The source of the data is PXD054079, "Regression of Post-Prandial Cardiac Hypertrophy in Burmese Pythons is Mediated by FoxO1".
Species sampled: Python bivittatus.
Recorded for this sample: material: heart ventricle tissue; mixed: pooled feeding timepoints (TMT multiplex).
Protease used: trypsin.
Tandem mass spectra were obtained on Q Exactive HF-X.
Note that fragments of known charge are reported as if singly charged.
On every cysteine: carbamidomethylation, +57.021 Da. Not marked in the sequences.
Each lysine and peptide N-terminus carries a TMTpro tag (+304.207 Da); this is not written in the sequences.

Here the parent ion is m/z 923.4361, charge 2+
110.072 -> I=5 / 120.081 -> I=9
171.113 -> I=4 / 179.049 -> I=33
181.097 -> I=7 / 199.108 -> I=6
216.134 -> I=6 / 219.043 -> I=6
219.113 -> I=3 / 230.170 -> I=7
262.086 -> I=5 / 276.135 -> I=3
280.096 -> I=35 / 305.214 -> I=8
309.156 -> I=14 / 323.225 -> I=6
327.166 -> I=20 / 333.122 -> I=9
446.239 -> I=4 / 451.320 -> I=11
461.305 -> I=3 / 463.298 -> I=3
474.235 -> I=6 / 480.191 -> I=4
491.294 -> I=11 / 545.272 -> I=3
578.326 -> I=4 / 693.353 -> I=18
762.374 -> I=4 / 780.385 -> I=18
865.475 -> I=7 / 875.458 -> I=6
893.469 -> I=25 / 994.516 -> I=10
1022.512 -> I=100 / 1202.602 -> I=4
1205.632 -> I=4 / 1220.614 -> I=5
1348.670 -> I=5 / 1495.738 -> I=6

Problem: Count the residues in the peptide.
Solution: Residues: 13.

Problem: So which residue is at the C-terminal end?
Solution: It is cysteine (C).

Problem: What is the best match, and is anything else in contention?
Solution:
  WSDSLEPTQFATC: high

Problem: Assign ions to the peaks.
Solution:
1022.512  b6+
280.096  y2+
179.049  y1+
893.469  b5+
327.166  PTQ internal
780.385  b4+
693.353  b3+
309.156  PTQ-H2O internal
491.294  b1+
994.516  a6+
120.081  immonium F
333.122  y3-H2O+
305.214  cleaved tag
181.097  PT-H2O internal
865.475  a5+
199.108  PT internal
474.235  PTQF internal
1495.738  b10+
875.458  b5-H2O+
1220.614  b8+
262.086  y2-H2O+
1348.670  b9+
171.113  PT-CO internal
1202.602  b8-H2O+
762.374  b4-H2O+
480.191  y4-H2O+
578.326  b2+
463.298  a1+
545.272  PTQFA internal
276.135  QF internal
219.113  FA internal